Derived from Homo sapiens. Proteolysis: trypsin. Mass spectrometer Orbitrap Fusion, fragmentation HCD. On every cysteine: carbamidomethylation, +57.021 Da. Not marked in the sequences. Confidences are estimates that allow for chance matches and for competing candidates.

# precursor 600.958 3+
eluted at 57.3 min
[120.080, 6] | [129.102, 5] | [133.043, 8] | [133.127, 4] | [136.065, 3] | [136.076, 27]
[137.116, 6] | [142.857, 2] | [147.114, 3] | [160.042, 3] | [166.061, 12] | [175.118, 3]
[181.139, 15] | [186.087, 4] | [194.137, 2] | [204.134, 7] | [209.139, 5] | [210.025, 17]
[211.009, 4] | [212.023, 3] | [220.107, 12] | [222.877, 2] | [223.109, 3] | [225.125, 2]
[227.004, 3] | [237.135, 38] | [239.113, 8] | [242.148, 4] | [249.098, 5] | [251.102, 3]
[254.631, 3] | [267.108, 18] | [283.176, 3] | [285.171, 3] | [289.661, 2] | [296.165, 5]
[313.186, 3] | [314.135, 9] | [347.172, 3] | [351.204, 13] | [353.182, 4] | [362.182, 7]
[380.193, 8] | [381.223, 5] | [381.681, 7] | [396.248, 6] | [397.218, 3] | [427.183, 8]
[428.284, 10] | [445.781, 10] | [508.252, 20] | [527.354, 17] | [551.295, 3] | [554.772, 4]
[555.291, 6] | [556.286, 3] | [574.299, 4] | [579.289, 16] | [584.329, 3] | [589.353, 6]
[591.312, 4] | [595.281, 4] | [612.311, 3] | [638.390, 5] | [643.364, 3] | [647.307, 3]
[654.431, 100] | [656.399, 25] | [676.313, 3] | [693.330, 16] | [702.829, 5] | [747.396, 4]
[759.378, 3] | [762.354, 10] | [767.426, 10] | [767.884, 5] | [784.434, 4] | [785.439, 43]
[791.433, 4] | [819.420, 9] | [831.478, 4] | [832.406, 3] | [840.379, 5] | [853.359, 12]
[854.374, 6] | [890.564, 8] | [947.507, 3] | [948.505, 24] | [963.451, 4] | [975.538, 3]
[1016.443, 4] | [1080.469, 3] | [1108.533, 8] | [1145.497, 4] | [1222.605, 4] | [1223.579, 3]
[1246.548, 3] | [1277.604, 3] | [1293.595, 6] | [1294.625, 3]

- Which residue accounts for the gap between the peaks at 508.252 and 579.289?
  gap=71.037; residue=alanine (A); residue mass=71.037

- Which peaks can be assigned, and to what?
  133.043: Imm-C(cam); 136.076: Imm-Y; 181.139: y1; 186.087: internal AN; 239.113: a2; 242.148: internal LQ; 249.098: b2-H2O; 254.631: b4^2; 267.108: b2; 296.165: y2; 313.186: internal LQA; 347.172: b6^2; 362.182: b3-H2O; 380.193: b3; 427.183: b7^2; 428.284: y3; 508.252: b4; 527.354: y4; 551.295: a5; 554.772: y8^2; 579.289: b5; 595.281: precursor-NH3^3; 638.390: y5-H2O; 647.307: y10^2; 656.399: y5; 676.313: b6-NH3; 693.330: b6; 702.829: y11-NH3^2; 759.378: y12-NH3^2; 767.426: y6-H2O; 767.884: y12^2; 785.439: y6; 832.406: y13^2; 853.359: b7; 948.505: y7; 1016.443: b8; 1108.533: y8; 1293.595: y10

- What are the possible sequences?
  HELQANCYEEVK(+4)DR(+6)
Estimated confidence: firm, 99%

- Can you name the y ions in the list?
  y1, y2, y3, y4, y5, y6, y7, y8, y10, y12 and y13.

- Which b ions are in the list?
  b2, b3, b4, b5, b6, b7 and b8.

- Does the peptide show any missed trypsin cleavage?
  No missed sites.